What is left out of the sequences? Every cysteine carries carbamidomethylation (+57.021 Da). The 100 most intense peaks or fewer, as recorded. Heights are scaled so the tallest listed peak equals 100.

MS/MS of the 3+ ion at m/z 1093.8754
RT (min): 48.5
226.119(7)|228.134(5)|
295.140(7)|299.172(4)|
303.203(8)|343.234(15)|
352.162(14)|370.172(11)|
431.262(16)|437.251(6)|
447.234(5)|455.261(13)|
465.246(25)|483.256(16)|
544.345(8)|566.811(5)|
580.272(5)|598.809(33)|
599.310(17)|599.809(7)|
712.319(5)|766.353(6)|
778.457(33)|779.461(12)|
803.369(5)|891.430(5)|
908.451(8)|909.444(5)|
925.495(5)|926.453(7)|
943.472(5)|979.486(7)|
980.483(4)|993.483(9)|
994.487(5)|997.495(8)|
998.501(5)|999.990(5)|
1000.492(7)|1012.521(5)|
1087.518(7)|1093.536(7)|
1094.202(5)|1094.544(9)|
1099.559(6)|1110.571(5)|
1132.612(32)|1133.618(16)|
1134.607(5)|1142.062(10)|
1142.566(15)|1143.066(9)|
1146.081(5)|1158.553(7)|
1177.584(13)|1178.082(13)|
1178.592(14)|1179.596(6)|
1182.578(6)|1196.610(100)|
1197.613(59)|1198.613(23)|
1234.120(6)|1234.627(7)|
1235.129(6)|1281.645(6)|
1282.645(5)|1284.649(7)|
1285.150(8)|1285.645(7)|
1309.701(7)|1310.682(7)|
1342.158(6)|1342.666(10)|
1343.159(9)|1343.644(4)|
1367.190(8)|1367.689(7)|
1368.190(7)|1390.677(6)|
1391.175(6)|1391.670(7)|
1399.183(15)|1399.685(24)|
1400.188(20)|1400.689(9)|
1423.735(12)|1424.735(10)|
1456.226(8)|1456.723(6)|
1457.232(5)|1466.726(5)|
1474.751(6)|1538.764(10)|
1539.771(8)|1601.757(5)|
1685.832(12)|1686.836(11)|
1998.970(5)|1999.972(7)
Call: GSGPALNDTLAGQVNAQFDNLPSSM(ox)PHIQVGK
Conf.: 0.99
Mods: oxidation on M25; Theoretical neutral mass: 3278.5990 Da; Matched intensity: 84%; Backbone bonds with an ion: 22 of 31; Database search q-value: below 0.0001
Fragment matches: 1196.610 is y11, 1197.613 is y11 M+1, 598.809 is y11²⁺, 778.457 is y7, 1132.612 is y11-CH4SO, 465.246 is b6-H2O, 1399.685 is y26²⁺ M+1, 1198.613 is y11 M+2, 1400.188 is y26²⁺ M+2, 599.310 is y11²⁺ M+1, 1133.618 is y11-CH4SO M+1, 431.262 is y4, 483.256 is b6, 1142.566 is y21²⁺ M+1, 1399.183 is y26²⁺, 1178.592 is y22²⁺ M+2, 352.162 is b5-H2O, 1177.584 is y22²⁺, 1178.082 is y22²⁺ M+1, 455.261 is a6, 779.461 is y7 M+1, 1423.735 is y13, 1685.832 is y15, 370.172 is b5, 1686.836 is y15 M+1, 1142.062 is y21²⁺, 1342.666 is y25²⁺ M+1, 1424.735 is y13 M+1, 1538.764 is y14, 1343.159 is y25²⁺ M+2, 1143.066 is y21²⁺ M+2, 1400.689 is y26²⁺ M+3, 303.203 is y3, 1539.771 is y14 M+1, 1285.150 is y24²⁺ M+1, 1367.190 is y26-CH4SO²⁺, 997.495 is b11, 544.345 is y5, 908.451 is b10-H2O, 1367.689 is y26-CH4SO²⁺ M+1, 979.486 is b11-H2O, 1284.649 is y24²⁺, 926.453 is b10, 599.809 is y11²⁺ M+2, 1285.645 is y24²⁺ M+2, 1000.492 is y18²⁺ M+1, 226.119 is internal GPA, 1368.190 is y26-CH4SO²⁺ M+2, 1234.627 is y23²⁺ M+1, 1309.701 is y12, 1391.670 is y26-NH3²⁺ M+2, 1999.972 is y18 M+1, 1099.559 is y10, 1281.645 is b14, 1182.578 is b13, 1391.175 is y26-NH3²⁺ M+1, 1234.120 is y23²⁺, 1235.129 is y23²⁺ M+2, 1342.158 is y25²⁺, 1390.677 is y26-NH3²⁺, 228.134 is internal LN, 580.272 is b7-NH3, 925.495 is y8, 1282.645 is b14 M+1, 1998.970 is y18, 566.811 is y11-CH4SO²⁺, 999.990 is y18²⁺, 1012.521 is y9, 998.501 is b11 M+1, 1466.726 is b16, 299.172 is internal ALN, 980.483 is b11-H2O M+1

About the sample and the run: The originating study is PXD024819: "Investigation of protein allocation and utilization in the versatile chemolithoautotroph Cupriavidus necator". Biological source: Cupriavidus necator H16. Bead-beating lysis in urea/TEAB, DTT reduction, chloroacetamide alkylation, Lys-C and trypsin digestion, SPE cleanup; nanoLC C18 (50 cm) 90 min gradient on Q Exactive HF, data-dependent top-8 acquisition, label-free. Conditions of this sample: strain: H16 (DSM 428); genome: GCA_000009285.2; material: whole cells; setting: chemostat steady state; medium: minimal medium, ammonium limitation (fructose carbon source); dilution rate: 0.25 per hour. Digested with trypsin. Instrument: Q Exactive HF; fragmentation: HCD.